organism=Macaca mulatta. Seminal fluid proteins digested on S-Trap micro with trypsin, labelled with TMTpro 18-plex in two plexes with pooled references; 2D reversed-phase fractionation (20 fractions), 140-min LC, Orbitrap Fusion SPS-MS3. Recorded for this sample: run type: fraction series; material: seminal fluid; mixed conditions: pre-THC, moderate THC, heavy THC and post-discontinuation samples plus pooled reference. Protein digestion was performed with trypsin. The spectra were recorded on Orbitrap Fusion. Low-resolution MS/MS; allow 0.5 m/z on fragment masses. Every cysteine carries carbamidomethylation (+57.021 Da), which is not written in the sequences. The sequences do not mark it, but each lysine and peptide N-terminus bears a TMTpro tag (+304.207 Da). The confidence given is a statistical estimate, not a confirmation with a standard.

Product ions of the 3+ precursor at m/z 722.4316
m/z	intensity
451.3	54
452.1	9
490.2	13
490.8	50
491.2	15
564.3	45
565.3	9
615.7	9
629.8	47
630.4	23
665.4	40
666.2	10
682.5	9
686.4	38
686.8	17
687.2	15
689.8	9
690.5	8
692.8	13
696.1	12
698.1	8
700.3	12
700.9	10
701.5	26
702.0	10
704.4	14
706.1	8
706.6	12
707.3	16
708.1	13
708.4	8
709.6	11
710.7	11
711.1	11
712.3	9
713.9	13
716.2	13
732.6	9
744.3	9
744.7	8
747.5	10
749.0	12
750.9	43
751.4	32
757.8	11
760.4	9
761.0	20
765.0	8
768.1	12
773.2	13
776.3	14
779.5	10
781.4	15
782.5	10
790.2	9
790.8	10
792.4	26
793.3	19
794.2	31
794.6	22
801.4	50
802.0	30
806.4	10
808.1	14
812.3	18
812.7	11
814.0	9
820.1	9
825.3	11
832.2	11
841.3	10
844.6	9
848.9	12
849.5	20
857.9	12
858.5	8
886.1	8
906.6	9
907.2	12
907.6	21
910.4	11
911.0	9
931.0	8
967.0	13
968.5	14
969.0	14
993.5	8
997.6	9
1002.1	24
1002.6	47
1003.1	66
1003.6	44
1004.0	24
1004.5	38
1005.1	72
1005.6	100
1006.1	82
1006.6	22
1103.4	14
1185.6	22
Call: AGKDFMLETIK
Certainty: 99%
Other candidates: none in contention
Chemical formula: C80[13C]21H168N16[15N]6O26S
Mass error: -0.8 ppm
Explained intensity: 23%
Cleavages seen: 6 of 10
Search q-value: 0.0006
Observed mass: 2164.273 Da
Annotated peaks: 451.3 y1 | 452.1 y1+i | 490.8 b4²⁺ | 564.3 y2 | 565.3 y2+i | 629.8 b6²⁺ | 665.4 y3 | 686.4 b7²⁺ | 750.9 b8²⁺ | 801.4 b9²⁺ | 857.9 b10²⁺ or y9-H2O²⁺ | 907.6 y5 | 1185.6 y7